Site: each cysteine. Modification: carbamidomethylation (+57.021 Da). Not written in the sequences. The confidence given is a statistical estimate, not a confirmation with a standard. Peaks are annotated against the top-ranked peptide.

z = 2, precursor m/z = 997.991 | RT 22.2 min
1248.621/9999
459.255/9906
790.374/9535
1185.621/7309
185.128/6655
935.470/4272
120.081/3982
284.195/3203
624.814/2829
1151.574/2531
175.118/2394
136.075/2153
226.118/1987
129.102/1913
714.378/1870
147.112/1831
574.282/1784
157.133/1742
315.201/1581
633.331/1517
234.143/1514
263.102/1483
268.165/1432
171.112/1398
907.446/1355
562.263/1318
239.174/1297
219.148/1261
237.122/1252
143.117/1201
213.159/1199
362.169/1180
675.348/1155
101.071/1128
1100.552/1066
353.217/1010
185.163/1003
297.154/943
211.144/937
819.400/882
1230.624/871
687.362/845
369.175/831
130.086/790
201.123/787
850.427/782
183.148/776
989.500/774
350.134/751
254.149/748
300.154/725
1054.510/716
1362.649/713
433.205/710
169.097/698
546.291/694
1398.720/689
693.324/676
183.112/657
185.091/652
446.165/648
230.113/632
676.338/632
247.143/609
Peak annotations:
- 147.112: y1
- 234.143: y2
- 459.255: y4
- 574.282: y5
- 687.362: y6
- 850.427: y7
- 907.446: y8
- 1054.510: y9
- 1151.574: y10
- 1248.621: y11
- 624.814: y11²⁺
- 1362.649: y12
- 185.128: b2
- 284.195: b3
- 546.291: b5
- 129.102: y1-H2O
- 130.086: y1-NH3
- 1230.624: y11-H2O
- 157.133: a2
- 143.117: AV-CO internal
- 171.112: AV internal
- 219.148: VF-CO internal
- 226.118: PQ internal
- 247.143: VF internal
- 263.102: FD internal
- 350.134: FDS internal
- 362.169: VFD internal
- 433.205: AVFD internal
- 562.263: PPFGY internal
- 675.348: PPFGYI internal
- 693.324: PFGYID internal
- 101.071: imm. Q
- 120.081: imm. F
- 136.075: imm. Y
Top hit: IAVFDSNPPFGYIDPQSK
Probability correct: 99%
Chemical formula: C93H135N21O28
Explained intensity: 60%
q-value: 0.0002
Observed mass: 1993.967 Da

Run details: Peptides were produced with trypsin as the protease. Acquisition: HCD on Q Exactive HF.